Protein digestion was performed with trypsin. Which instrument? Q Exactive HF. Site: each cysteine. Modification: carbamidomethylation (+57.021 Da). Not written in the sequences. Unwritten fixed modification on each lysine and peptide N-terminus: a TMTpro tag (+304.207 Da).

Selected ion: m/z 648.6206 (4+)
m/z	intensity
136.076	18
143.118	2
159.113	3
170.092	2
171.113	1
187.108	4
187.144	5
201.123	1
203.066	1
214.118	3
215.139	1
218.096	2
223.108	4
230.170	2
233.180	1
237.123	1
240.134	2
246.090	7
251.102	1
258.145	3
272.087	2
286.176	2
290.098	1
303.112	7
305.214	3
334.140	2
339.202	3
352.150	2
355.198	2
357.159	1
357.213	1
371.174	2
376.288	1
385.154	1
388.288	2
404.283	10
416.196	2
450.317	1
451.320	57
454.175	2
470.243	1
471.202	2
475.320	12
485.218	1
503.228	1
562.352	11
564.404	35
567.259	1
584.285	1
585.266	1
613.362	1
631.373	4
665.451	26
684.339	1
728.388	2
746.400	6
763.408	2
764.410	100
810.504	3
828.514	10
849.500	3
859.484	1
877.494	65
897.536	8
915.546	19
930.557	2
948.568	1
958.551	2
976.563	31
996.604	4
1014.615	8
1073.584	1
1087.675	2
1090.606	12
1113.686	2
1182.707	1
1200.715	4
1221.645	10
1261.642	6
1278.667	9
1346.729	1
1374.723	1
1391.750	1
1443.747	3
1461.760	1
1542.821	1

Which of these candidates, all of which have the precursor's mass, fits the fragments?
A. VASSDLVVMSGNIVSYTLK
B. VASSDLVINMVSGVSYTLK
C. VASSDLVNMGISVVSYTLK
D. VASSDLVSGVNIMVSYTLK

C, peptide VASSDLVNMGISVVSYTLK.

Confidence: almost certain, 99%
Fragment matches:
- y1, 451.320
- y2, 564.404
- y3, 665.451
- y4, 828.514
- y5, 915.546
- y6, 1014.615
- y7, 1113.686
- y8, 1200.715
- b1, 404.283
- b2, 475.320
- b3, 562.352
- b5, 764.410
- b6, 877.494
- b7, 976.563
- b8, 1090.606
- b9, 1221.645
- b10, 1278.667
- b11, 1391.750
- y4-H2O, 810.504
- y5-H2O, 897.536
- y6-H2O, 996.604
- y8-H2O, 1182.707
- b4-H2O, 631.373
- b5-H2O, 746.400
- b6-H2O, 859.484
- b7-H2O, 958.551
- b8-NH3, 1073.584
- b10-NH3, 1261.642
- b11-NH3, 1374.723
- b12-NH3, 1461.760
- a1, 376.288
- a6, 849.500
- a7, 948.568
- int. GI-CO, 143.118
- int. SV-CO, 159.113
- int. GI, 171.113
- int. SV, 187.108
- int. TL-CO, 187.144
- int. IS, 201.123
- int. SD, 203.066
- int. VN, 214.118
- int. TL, 215.139
- int. NM-CO, 218.096
- int. SY-CO, 223.108
- int. GIS-H2O, 240.134
- int. NM, 246.090
- int. SY, 251.102
- int. GIS, 258.145
- int. SSD-H2O, 272.087
- int. SVV, 286.176
- int. SSD, 290.098
- int. NMG, 303.112
- int. SYT-H2O, 334.140
- int. SYT, 352.150
- int. GISV, 357.213
- int. NMGI, 416.196
- immonium Y, 136.076
- intact tag, 305.214